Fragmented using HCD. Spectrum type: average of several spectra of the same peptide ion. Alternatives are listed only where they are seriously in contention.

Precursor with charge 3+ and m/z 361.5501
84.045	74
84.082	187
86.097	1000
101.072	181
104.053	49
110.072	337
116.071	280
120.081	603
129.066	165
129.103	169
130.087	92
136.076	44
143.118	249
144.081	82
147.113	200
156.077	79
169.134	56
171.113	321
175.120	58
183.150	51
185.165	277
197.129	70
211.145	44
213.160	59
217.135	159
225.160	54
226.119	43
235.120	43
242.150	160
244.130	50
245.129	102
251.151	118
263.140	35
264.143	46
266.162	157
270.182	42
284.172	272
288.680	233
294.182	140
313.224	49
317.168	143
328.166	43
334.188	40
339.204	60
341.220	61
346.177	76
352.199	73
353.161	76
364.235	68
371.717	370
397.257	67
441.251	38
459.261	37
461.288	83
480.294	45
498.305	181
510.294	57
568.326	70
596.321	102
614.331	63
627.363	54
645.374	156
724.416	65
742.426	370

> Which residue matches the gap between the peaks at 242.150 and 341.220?
Gap 99.070: valine (V), residue mass 99.068.

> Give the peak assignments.
147.113 (y1 +K), 284.172 (y2 +H), 397.257 (y3 +L), 498.305 (y4 +T), 645.374 (y5 +F), 742.426 (y6 +P), 371.717 (y6^2+), 129.066 (b2 +AG), 242.150 (b3 +L), 341.220 (b4 +V), 129.103 (y1-18), 130.087 (y1-17), 266.162 (y2-18), 480.294 (y4-18), 627.363 (y5-18), 724.416 (y6-18), 101.072 (a2), 313.224 (a4), 143.118 (int GL-28), 169.134 (int VP-28), 171.113 (int GL), 185.165 (int LV-28), 197.129 (int VP), 213.160 (int LV), 217.135 (int PF-28), 245.129 (int PF), 251.151 (int LH), 270.182 (int GLV), 328.166 (int PFT-18), 334.188 (int TLH-18), 346.177 (int PFT), 352.199 (int TLH), 459.261 (int PFTL), 596.321 (int PFTLH), 84.082 (immonium K-17), 86.097 (immonium L/I), 110.072 (immonium H), 120.081 (immonium F)

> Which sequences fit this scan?
  AGLVPFTLHK (confidence 0.99)

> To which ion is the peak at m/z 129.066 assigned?
The m/z 129.066 peak is b2, meaning the first 2 residues (AG), charge 1+.